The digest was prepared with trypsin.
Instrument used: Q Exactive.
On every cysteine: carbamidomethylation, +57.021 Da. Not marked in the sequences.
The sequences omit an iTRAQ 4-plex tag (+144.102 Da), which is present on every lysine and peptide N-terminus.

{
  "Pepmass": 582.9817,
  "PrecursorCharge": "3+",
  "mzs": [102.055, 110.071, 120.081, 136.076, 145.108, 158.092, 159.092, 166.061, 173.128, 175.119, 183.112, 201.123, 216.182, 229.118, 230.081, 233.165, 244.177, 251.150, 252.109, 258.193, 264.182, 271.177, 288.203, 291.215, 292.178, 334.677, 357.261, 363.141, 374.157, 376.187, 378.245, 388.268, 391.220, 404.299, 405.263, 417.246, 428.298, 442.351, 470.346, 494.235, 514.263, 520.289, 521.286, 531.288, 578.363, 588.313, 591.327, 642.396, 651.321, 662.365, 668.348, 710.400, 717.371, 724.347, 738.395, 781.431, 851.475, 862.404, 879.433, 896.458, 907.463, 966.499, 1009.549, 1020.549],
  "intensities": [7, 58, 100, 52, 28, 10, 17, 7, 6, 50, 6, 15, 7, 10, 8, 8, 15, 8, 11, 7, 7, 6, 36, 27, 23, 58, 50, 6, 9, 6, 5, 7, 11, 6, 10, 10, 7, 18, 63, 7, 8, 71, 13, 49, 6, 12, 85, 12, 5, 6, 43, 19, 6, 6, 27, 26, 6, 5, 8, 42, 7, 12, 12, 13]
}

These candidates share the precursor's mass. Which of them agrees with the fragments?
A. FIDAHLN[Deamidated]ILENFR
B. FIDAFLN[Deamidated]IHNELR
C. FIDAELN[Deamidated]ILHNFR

The answer is B, FIDAFLN[Deamidated]IHNELR.

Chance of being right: 99%
Identified fragments: y1 = 175.119, y2 = 288.203, y3 = 417.246, y4 = 531.288, y5 = 668.348, y5^2+ = 334.677, y6 = 781.431, y6^2+ = 391.220, y7 = 896.458, y8 = 1009.549, b1 = 292.178, b2 = 405.263, b3 = 520.289, b4 = 591.327, b5 = 738.395, b6 = 851.475, b7 = 966.499, y1-NH3 = 158.092, y2-NH3 = 271.177, y4-NH3 = 514.263, y5-NH3 = 651.321, y7-NH3 = 879.433, a1 = 264.182, a5 = 710.400, int. ID-CO = 201.123, int. ID = 229.118, int. IH = 251.150, int. HN = 252.109, int. FLN[Deamidated] = 376.187, int. IHNE = 494.235, imm E = 102.055, imm H = 110.071, imm F = 120.081, tag ion = 145.108